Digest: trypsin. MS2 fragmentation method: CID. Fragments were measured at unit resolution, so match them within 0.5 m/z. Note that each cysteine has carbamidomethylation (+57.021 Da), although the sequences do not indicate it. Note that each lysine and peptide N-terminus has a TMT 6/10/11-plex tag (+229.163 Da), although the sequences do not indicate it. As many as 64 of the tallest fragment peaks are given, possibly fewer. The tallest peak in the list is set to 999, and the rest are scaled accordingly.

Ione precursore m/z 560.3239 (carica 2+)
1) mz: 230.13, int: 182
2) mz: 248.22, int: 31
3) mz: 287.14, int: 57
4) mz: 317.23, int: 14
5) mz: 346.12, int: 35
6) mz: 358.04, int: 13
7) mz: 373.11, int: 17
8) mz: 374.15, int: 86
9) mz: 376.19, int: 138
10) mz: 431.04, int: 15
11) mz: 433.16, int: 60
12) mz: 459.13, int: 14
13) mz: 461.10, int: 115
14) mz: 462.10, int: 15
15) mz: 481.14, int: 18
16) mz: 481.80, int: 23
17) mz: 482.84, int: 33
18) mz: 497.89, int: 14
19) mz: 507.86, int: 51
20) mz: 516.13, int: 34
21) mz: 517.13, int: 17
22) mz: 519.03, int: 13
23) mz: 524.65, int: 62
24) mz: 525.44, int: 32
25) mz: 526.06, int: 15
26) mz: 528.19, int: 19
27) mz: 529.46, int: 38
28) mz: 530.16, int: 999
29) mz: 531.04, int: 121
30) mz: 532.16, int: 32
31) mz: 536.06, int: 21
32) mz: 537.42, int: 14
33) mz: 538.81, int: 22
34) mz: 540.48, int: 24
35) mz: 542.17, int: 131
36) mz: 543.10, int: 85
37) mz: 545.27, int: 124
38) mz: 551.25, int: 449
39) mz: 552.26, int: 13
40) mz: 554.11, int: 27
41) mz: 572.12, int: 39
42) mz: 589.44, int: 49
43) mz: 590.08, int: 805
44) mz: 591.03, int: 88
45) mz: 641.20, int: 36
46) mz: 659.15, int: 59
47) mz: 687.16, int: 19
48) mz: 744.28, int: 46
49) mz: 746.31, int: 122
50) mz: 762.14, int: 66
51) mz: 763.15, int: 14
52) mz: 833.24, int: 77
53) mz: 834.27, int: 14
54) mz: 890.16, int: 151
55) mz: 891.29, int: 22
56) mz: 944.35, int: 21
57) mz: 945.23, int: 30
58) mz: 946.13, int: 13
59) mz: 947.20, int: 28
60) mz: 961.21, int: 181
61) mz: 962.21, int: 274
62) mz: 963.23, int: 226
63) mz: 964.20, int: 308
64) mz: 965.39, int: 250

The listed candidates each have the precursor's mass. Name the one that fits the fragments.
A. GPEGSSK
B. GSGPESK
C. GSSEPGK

GSSEPGK, candidate C. The matched b and y ions number 4 for A, 8 for B and 12 for C.

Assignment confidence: almost certain
Peak annotations: 530.16 [y3]; 590.08 [b4]; 551.25 [parent-H2O^2]; 376.19 [y1]; 746.31 [y5]; 531.04 [y3 M+1]; 461.10 [b3]; 591.03 [b4 M+1]; 374.15 [b2]; 833.24 [y6]; 287.14 [b1]; 744.28 [b6]; 572.12 [b4-H2O]; 641.20 [y4-H2O]; 346.12 [a2]; 462.10 [b3 M+1]; 834.27 [y6 M+1]